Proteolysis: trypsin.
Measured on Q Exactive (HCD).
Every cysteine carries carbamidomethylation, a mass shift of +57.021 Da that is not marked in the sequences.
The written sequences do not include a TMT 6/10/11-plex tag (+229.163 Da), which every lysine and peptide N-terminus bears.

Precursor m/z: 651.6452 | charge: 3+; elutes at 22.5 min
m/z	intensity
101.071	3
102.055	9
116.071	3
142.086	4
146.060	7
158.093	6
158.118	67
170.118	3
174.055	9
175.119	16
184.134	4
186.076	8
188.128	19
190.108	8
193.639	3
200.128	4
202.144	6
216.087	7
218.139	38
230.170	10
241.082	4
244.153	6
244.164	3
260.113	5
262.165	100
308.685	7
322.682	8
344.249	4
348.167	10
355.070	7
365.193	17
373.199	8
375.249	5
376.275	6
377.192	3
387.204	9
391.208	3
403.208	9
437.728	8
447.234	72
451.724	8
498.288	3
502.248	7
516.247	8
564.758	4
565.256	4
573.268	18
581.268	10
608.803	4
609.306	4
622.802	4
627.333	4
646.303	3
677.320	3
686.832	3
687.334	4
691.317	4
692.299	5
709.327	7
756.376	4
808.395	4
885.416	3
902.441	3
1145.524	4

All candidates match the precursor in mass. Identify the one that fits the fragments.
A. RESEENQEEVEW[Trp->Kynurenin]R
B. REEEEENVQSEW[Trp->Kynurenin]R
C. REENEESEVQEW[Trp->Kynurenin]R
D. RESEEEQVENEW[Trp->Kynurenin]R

Select B (REEEEENVQSEW[Trp->Kynurenin]R). Ion types: b and y; matched: 3 for A, 15 for B, 4 for C and 4 for D.

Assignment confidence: strong, 90%
Labelled peaks: imm. Q (101.07); imm. E (102.06); y1-17 (158.09); y1 (175.12); b1^2 (193.64); cleaved tag (230.17); b3^2 (322.68); y2-17 (348.17); y2 (365.19); b4^2 (387.20); b5^2 (451.72); b2-17 (498.29); b6^2 (516.25); b7-17^2 (564.76); b7-17^2 isotope (565.26); b7^2 (573.27); y4 (581.27); b8^2 (622.80); b3-17 (627.33); b9^2 (686.83); b9^2 isotope (687.33); y5-18 (691.32); y5-17 (692.30); y5 (709.33); b4-17 (756.38); y6 (808.40); b5-17 (885.42); b5 (902.44); b7 (1145.52)